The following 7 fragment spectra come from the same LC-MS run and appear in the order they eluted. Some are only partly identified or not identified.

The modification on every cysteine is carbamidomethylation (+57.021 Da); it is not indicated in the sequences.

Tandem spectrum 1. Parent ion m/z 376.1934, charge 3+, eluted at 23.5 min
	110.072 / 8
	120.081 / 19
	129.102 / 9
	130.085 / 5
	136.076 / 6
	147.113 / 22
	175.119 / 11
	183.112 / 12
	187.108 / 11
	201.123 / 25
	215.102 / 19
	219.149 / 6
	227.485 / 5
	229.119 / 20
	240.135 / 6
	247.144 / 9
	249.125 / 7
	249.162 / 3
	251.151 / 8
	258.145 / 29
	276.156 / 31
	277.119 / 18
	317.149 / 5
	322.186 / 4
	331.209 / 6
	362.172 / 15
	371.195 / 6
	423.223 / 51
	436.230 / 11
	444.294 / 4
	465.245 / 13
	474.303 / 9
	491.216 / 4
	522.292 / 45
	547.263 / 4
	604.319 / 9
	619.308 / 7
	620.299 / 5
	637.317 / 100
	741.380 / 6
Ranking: not identified

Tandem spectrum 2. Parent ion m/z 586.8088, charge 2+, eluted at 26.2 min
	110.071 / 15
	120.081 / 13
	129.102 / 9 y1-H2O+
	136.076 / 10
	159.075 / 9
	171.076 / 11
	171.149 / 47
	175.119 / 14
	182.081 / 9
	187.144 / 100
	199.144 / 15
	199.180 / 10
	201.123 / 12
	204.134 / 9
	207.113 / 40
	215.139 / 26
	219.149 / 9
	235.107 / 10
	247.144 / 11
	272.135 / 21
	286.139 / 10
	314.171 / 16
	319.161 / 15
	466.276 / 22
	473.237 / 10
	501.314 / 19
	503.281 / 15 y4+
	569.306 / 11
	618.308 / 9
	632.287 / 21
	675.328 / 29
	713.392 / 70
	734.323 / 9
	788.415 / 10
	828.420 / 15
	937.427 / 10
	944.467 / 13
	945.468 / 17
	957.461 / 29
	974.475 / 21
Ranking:
1) IADQLEELNK (low)
Probably co-isolated: TLEDPDLNVR/2 at m/z 586.30, with y1+ 175.119, b2+ 215.139, y4+ 501.314, y6+ 713.392, y7+ 828.420, y8+ 957.461

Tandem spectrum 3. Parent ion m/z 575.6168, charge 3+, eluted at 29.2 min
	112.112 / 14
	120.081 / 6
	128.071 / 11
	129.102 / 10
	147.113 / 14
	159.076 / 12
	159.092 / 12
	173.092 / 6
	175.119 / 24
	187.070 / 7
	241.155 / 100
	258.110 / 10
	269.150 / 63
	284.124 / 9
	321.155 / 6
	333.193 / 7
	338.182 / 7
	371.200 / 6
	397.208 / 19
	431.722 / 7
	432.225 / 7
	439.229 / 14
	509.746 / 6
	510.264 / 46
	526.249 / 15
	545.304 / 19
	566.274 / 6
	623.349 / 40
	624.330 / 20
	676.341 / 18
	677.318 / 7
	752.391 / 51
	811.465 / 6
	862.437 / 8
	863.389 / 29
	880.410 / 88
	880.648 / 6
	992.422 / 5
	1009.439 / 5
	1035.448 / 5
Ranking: no peptide assigned

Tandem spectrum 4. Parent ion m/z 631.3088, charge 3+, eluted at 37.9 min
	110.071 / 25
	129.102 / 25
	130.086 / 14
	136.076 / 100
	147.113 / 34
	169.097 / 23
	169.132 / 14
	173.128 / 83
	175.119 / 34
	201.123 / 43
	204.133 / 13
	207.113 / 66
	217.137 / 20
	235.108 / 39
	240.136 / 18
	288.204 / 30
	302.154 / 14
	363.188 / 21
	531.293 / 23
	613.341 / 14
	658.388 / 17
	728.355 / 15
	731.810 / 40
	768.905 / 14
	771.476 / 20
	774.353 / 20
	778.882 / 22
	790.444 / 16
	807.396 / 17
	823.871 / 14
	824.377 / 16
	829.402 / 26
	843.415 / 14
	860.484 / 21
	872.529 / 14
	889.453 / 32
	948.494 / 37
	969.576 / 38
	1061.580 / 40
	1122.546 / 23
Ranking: unidentified

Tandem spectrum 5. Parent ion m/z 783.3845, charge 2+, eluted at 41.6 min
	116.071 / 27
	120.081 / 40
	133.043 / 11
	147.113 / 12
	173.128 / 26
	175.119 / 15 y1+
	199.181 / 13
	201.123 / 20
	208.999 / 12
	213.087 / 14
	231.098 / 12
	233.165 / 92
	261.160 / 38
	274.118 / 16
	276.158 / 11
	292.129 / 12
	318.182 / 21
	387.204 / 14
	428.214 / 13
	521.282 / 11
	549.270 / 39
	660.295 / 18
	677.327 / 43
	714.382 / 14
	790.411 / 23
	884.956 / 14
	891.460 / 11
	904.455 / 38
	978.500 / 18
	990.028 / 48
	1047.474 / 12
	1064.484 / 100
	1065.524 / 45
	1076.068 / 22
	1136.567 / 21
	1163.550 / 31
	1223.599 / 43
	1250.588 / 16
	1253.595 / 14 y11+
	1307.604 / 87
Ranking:
1) QAIGDQMLSYNLGR (low)
Probably co-isolated: LFGSVCNIQCLEK/2 at m/z 784.38, with y1+ 147.113, b2+ 261.160, y2+ 276.158, b3+ 318.182, y4+ 549.270, y5+ 677.327, y6+ 790.411, y7+ 904.455, y8+ 1064.484, y9+ 1163.550, y10+ 1250.588, y11+ 1307.604

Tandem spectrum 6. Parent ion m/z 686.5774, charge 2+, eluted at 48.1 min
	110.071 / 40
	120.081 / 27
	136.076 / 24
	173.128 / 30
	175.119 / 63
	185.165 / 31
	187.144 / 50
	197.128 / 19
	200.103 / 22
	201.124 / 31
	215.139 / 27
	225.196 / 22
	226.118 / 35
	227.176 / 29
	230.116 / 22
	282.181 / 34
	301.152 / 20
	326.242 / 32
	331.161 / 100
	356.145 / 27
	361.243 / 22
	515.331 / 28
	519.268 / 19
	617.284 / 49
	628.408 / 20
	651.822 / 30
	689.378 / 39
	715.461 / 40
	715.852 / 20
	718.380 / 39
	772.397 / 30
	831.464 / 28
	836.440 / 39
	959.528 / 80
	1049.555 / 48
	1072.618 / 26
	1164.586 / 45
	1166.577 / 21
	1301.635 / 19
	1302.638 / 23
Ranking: none found

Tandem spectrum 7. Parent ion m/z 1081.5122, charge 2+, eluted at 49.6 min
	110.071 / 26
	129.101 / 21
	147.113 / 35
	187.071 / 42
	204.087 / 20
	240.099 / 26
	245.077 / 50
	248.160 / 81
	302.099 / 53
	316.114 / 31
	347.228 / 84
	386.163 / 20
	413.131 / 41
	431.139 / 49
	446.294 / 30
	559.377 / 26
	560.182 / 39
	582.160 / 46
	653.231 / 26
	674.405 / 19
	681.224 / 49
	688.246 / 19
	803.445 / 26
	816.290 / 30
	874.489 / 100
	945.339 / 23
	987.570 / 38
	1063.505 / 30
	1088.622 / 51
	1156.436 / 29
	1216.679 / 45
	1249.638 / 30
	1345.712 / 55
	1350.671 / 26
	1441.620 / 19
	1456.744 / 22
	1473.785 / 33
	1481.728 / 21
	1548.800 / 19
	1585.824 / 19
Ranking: not identified

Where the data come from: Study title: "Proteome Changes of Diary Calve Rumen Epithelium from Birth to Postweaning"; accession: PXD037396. Species of origin: Bos taurus. The sample: strain: Holstein; material: rumen epithelium. The peptides come from proteins digested with trypsin. Fragment spectra were generated by HCD and measured on Q Exactive HF.